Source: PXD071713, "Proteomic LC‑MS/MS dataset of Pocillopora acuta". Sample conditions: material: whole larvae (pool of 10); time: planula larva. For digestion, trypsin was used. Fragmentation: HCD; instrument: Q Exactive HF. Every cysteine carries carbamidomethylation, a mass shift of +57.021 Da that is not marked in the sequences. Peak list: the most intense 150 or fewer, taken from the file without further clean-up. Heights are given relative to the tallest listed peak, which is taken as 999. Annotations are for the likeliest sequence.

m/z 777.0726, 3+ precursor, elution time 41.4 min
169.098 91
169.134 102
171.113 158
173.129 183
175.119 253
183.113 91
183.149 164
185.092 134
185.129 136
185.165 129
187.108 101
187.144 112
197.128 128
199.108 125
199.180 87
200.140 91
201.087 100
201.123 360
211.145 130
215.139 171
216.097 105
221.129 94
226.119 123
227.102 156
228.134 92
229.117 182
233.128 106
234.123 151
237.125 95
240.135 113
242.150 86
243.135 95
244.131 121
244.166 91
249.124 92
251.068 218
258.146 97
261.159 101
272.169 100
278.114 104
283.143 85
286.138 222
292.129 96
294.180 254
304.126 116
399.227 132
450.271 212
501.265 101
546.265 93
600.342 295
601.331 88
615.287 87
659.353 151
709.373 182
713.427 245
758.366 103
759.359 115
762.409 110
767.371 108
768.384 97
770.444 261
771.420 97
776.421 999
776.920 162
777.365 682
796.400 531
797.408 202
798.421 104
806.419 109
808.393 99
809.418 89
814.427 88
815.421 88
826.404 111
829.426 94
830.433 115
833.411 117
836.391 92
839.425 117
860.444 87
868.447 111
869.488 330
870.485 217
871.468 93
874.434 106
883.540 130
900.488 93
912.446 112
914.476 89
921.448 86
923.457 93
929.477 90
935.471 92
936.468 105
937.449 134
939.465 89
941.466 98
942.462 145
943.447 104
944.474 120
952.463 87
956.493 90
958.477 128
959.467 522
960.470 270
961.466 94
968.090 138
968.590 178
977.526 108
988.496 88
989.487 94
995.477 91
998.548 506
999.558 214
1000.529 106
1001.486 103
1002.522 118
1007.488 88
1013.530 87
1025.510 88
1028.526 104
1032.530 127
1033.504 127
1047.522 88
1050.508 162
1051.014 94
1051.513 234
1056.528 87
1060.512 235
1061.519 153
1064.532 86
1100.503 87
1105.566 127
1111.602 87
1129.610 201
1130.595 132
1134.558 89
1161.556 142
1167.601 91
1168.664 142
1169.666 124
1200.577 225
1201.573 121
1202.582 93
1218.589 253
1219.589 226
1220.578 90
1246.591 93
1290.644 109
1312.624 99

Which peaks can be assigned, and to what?
796.400  y7
959.467  y8
998.548  b10
600.342  b6
960.470  y8 iso1
770.444  b8
294.180  y2
1218.589  y11
713.427  b7
1060.512  y9
1219.589  y11 iso1
1200.577  y11-H2O
286.138  internal GID
999.558  b10 iso1
450.271  y4
797.408  y7 iso1
709.373  y6
227.102  b2-NH3
1061.519  y9 iso1
1161.556  y10
1168.664  b12
399.227  internal IGID
883.540  b9
197.128  y3(2+)
1169.666  b12 iso1
226.119  b2-H2O
244.131  b2
1201.573  y11-H2O iso1
240.135  internal VGT-H2O
501.265  b5
941.466  y8-H2O
258.146  internal VGT
961.466  y8 iso2
1202.582  y11-H2O iso2
956.493  y18-H2O(2+)

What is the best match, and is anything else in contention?
KDVGTVIGIDLGTTYSCVGVFK, 0.99

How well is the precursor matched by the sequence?
The expected m/z is 777.0751, making the error -3.2 ppm.

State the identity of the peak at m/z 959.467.
m/z 959.467 represents y8, namely the last 8 residues (YSCVGVFK), charge 1+.

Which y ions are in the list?
y2, y3, y4, y6, y7, y8, y9, y10 and y11.

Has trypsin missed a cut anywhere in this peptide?
1, C-terminal to K1.